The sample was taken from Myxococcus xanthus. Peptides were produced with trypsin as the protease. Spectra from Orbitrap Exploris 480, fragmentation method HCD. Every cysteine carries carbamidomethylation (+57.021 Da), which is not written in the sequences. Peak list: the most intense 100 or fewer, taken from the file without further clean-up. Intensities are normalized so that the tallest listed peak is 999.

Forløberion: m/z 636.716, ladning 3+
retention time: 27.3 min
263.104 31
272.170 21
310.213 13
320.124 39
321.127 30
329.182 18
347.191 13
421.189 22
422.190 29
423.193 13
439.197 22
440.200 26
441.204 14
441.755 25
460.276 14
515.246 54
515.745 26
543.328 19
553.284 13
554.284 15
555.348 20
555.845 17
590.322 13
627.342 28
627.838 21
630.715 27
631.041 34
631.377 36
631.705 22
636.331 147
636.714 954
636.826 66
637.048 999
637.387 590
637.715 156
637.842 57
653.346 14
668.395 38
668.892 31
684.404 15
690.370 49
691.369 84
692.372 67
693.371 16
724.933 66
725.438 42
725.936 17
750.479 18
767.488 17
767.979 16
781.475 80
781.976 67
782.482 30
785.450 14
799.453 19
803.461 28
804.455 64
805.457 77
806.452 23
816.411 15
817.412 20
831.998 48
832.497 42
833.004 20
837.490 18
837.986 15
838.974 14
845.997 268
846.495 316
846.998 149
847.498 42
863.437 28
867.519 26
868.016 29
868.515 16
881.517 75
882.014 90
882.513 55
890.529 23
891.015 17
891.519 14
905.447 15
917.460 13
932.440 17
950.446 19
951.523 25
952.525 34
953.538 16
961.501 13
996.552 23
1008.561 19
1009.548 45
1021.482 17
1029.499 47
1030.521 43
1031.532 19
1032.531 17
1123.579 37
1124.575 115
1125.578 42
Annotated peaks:
m/z 347.191: y3 +EAK
m/z 460.276: y4 +L
m/z 799.453: y7 +PEI
m/z 543.328: b5
m/z 272.170: b5^2
m/z 555.348: b10^2
m/z 668.395: b12^2 +PE
m/z 724.933: b13^2 +I
m/z 781.475: b14^2 +L
m/z 845.997: b15^2 +E
m/z 881.517: b16^2 +A
m/z 329.182: y3-18
m/z 684.404: y6-18
m/z 867.519: y16-18^2
m/z 837.490: b15-17^2
m/z 630.715: precursor-18^3
m/z 631.041: precursor-17^3
m/z 636.714: precursor^3
m/z 653.346: internal-PEILEA
m/z 555.845: b10^2 M+1
m/z 631.377: precursor-17^3 M+1
m/z 637.048: precursor^3 M+1
m/z 637.387: precursor^3 M+2
m/z 637.715: precursor^3 M+3
m/z 668.892: b12^2 M+1
m/z 725.438: b13^2 M+1
m/z 725.936: b13^2 M+2
m/z 781.976: b14^2 M+1
m/z 782.482: b14^2 M+2
m/z 837.986: b15-17^2 M+1
m/z 846.495: b15^2 M+1
m/z 846.998: b15^2 M+2
m/z 847.498: b15^2 M+3
m/z 868.016: y16-18^2 M+1
m/z 868.515: y16-18^2 M+2
m/z 882.014: b16^2 M+1
m/z 882.513: b16^2 M+2
Candidate sequences: {"RTTLAPSILRPEILEAK": "99%"}
PTMs: none | Molecular formula: C85H150N24O25 | Explained intensity: 69% | Backbone bonds with an ion: 7 of 16 | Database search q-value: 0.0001 | Neutral mass: 1907.126 Da | Residues whose order the peaks leave open: R1-A5, P6-R10, P11-E12
Probable co-eluting peptide: LPVIVEVYGGPTTTVVHK (3+), giving b3 310.213, b7 750.479, y7 785.450, y10 996.552